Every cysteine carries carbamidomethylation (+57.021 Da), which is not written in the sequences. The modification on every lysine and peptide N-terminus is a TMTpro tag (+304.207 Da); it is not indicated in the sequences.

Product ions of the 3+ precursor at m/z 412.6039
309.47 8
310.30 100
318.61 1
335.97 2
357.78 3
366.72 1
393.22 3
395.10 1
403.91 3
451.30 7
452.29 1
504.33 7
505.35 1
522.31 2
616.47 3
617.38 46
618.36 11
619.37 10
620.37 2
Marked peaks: {"451.30": "y1", "522.31": "y2", "619.37": "y3", "310.30": "y3++", "617.38": "b4", "309.47": "b4++", "452.29": "y1 isotope", "618.36": "b4 isotope", "620.37": "y3 isotope"}
Putative IDs:
1. GAAIPAK	firm
Modifications: only the fixed ones
Calculated monoisotopic mass: 1234.7895 Da
Precursor mass error: +0.3 ppm
Bonds covered: 3 of 6
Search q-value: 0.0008
Protein: Nucleolin (NCL, P19338)
Protein positions: 126-132
Taxon: Homo sapiens
Measured neutral mass: 1234.790 Da
Residues whose order the peaks leave open: G1-I4

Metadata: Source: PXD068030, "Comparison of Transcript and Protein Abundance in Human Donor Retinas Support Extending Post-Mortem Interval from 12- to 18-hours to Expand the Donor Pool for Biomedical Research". Organism(s): Homo sapiens. The sample: material: retina (macular punch inferior to fovea); mixed in multiplex: post-mortem interval 12 h and 18 h, 7 donors; fraction: high pH fraction 24% acetonitrile. The proteins were cleaved with trypsin. Instrument: Orbitrap Eclipse, CID. The fragment scans are low resolution (about ±0.5 m/z).